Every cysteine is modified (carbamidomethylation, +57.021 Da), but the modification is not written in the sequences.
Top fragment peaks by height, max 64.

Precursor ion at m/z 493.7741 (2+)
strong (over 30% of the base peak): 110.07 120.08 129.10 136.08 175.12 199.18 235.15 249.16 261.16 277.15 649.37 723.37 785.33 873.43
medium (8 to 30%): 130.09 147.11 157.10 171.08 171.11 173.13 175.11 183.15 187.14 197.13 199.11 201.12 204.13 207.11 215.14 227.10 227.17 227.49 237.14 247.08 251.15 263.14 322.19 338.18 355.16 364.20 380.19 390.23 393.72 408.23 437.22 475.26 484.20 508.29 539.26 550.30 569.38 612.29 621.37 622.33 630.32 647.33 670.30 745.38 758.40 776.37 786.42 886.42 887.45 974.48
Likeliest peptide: SLHVVEFR
Conf.: very high
Modified residues: none | Molecular formula: C45H71N13O12 | Calculated monoisotopic mass: 985.5345 Da | Precursor mass error: -0.9 ppm | Explained intensity: 19% | Bonds covered: 5 of 7 | Protein: Small ribosomal subunit protein uS5m (MRPS5, Q2KID9) | Protein's organism: Bos taurus
Fragment annotation: 110.07: imm H | 120.08: imm F | 173.13: a2 | 175.12: y1 | 201.12: b2 | 322.19: y2 | 338.18: b3 | 393.72: y6^2 | 550.30: y4 | 649.37: y5 | 786.42: y6
Probably mixed in: ILYLTPEQEKDK, charge 3, m/z 492.94; its peaks: 147.11: y1 | 227.17: b2 | 390.23: y3 | 647.33: y5 | 776.37: y6 | 873.43: y7 | 974.48: y8

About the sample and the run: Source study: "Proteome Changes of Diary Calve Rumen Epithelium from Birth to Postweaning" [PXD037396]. Organism(s): Bos taurus. Recorded for this sample: strain: Holstein; material: rumen epithelium. The protease here was trypsin. Instrument used: Q Exactive HF. Fragmentation used: HCD.